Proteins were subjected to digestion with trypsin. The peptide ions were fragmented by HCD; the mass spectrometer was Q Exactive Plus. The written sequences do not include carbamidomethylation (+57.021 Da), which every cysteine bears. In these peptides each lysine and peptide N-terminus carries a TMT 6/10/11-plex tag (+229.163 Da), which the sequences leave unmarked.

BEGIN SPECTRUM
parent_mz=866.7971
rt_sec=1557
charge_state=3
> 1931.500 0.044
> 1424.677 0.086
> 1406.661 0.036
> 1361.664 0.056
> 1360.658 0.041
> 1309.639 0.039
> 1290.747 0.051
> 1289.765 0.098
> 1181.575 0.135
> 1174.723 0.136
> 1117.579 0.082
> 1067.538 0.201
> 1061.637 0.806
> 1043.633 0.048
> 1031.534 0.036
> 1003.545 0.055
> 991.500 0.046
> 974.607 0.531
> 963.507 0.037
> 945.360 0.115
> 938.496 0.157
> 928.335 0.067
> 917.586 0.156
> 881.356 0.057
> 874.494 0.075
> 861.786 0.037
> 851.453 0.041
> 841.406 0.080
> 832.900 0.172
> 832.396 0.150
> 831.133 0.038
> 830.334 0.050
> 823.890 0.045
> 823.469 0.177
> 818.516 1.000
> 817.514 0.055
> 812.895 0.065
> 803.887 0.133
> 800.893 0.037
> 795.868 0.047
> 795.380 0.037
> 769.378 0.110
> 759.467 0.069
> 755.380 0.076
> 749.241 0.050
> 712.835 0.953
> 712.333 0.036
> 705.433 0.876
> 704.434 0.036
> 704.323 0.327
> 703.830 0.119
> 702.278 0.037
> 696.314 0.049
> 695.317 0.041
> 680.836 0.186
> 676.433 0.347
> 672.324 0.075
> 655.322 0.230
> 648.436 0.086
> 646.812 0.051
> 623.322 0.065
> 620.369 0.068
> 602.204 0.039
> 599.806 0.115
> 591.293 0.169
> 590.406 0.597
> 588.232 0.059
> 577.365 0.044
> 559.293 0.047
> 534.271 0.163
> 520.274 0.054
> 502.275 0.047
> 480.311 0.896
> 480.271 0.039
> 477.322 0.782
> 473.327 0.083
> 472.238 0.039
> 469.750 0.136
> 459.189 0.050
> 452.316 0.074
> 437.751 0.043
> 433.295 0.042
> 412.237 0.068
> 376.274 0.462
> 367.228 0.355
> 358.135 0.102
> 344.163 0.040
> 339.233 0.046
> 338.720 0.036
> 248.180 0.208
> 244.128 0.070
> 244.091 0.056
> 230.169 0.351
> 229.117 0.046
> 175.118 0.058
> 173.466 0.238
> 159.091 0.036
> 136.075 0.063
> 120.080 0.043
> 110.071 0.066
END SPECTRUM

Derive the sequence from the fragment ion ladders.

For the precursor at m/z 866.7971 in charge state 3+, the neutral mass is 2597.369 Da.

y series, C-terminal residue first, counted from water plus a proton (19.018):
y1 376.274: +357.256 = K(+229.16)
y2 477.322: +101.048 = T
y3 590.406: +113.084 = L/I
y4 705.433: +115.027 = D
y5 818.516: +113.083 = L/I
y6 917.586: +99.070 = V
y7 974.607: +57.021 = G
y8 1061.637: +87.030 = S
y9 1174.723: +113.086 = L/I
The gap from the last y ion to the whole peptide (MH+) is 1423.65, which corresponds to a gap of unknown composition

The b ladder begins at 1.007 (a proton) and is read from the N-terminus:
b1 367.228: +366.221 = H with the terminal +229.16
b2 480.311: +113.083 = L/I
b3 577.365: +97.054 = P
b4 676.433: +99.068 = V
b5 823.469: +147.036 = M(+15.99)
b6 938.496: +115.027 = D
b7 1067.538: +129.042 = E
b8 1181.575: +114.037 = N
b9 1309.639: +128.064 = Q

Across the two ladders, b 1309.639 to the complement of y 1174.723: 115.02 = D

The match is the peptide HLPVM(+15.99)DENQDISGVLDITK. Its calculated mass is 2597.378 Da. The steps do not tell L from I, so the letters chosen there are not shown by the ladders.

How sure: 0.99
Assignments:
imm. H 110.07
internal DI 229.12
tag ion 230.17
internal EN 244.09
internal SGV 244.13
b4^2 338.72
a1 339.23
internal PVM(+15.99) 344.16
internal NQD 358.14
b1 367.23
y1 376.27
b5^2 412.24
a2 452.32
internal PVM(+15.99)D 459.19
b6^2 469.75
y2 477.32
b2 480.31
b7^2 534.27
b3 577.37
internal PVM(+15.99)DE 588.23
y3 590.41
b8^2 591.29
b9-17^2 646.81
a4 648.44
b9^2 655.32
b4 676.43
internal PVM(+15.99)DEN 702.28
b10-18^2 703.83
b10-17^2 704.32
y4 705.43
b10^2 712.84
b5-64 759.47
b11^2 769.38
b12-18^2 803.89
b12^2 812.90
y5 818.52
b5 823.47
b13-18^2 832.40
b13-18^2 M+1 832.90
b13^2 841.41
b6-64 874.49
y6 917.59
b6 938.50
y7 974.61
b7-64 1003.55
y8-18 1043.63
y8 1061.64
b7 1067.54
b8-64 1117.58
y9 1174.72
b8 1181.58
b9 1309.64
b10-64 1360.66
b10-64 M+1 1361.66
b10-18 1406.66